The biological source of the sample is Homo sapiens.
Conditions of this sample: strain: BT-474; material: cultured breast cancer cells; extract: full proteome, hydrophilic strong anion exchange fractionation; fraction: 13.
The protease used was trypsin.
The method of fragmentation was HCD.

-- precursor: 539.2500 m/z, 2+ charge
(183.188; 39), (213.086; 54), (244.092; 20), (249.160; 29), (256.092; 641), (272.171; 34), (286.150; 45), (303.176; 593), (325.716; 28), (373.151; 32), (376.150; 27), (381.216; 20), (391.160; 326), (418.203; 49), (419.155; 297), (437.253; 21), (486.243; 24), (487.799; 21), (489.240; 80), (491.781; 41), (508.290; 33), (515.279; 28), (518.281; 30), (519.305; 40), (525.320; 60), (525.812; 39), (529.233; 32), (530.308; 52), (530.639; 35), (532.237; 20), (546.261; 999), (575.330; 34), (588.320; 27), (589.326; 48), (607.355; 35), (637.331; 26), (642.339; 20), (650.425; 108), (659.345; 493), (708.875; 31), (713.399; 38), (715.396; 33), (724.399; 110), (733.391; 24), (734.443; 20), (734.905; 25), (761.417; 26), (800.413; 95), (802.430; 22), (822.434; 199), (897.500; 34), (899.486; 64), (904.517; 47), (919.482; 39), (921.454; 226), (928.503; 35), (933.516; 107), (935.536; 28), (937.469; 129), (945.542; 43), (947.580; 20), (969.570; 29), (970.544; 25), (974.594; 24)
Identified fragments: 303.18 [y(2) +QR] | 418.20 [y(3) +D] | 489.24 [y(4) +A] | 546.26 [y(5) +G] | 659.35 [y(6) +L] | 256.09 [b(2) +(carb)-PD] | 419.16 [b(3) +Y] | 532.24 [b(4) +L] | 286.15 [y(2)-NH3] | 529.23 [y(5)-NH3] | 391.16 [a(3)] | 244.09 [int. DQ]
Peptide matches:
1. (carb)-PDYLGADQR (99%)
Modified residues: carbamylation on the N-terminus | Theoretical neutral mass: 1076.4887 Da | Precursor mass error: -3.0 ppm | Bond coverage: 6 of 8 | Precursor neutral mass: 1076.485 Da